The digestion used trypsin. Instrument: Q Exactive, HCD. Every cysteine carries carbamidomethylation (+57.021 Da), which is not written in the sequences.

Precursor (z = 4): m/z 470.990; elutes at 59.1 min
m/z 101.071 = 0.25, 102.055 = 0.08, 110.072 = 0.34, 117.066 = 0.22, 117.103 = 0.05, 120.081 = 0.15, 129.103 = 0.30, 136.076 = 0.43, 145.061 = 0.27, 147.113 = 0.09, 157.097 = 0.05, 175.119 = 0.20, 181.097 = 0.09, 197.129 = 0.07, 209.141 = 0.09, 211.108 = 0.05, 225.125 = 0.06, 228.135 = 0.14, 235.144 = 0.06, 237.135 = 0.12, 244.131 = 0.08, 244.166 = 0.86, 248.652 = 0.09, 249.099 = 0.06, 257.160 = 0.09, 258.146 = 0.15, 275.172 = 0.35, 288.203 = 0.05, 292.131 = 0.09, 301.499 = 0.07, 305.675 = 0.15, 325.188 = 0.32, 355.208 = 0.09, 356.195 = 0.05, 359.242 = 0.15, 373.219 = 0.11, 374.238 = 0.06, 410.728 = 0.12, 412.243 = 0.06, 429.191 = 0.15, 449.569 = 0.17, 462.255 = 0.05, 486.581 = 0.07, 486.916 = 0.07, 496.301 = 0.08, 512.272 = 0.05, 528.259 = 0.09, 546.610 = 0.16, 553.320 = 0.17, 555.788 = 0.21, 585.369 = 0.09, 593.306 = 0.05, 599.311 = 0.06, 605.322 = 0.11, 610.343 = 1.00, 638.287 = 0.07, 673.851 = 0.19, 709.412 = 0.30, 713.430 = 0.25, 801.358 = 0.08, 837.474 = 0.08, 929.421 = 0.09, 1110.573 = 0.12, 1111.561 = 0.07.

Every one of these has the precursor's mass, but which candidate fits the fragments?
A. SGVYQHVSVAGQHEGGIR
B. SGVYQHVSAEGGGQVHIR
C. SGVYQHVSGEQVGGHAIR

Answer: C
b and y ion matches: 11 for A, 13 for B and 20 for C.

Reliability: firm, 99%
Annotation: 101.071 (imm(Q)), 102.055 (imm(E)), 110.072 (imm(H)), 117.066 (a2), 129.103 (internal GV-CO), 136.076 (imm(Y)), 145.061 (b2), 157.097 (internal GV), 175.119 (y1), 209.141 (internal HV-CO), 228.135 (internal QV), 237.135 (internal HV), 244.131 (b3), 248.652 (y4++), 288.203 (y2), 292.131 (internal YQ), 305.675 (y6++), 355.208 (y7++), 359.242 (y3), 410.728 (y8-NH3++), 429.191 (internal YQH), 449.569 (y13+++), 496.301 (y4), 512.272 (y10++), 528.259 (internal VYQH), 546.610 (y15+++), 553.320 (y5), 555.788 (y11++), 605.322 (y12++), 610.343 (y6), 673.851 (y13++), 709.412 (y7), 837.474 (y8), 1110.573 (y11)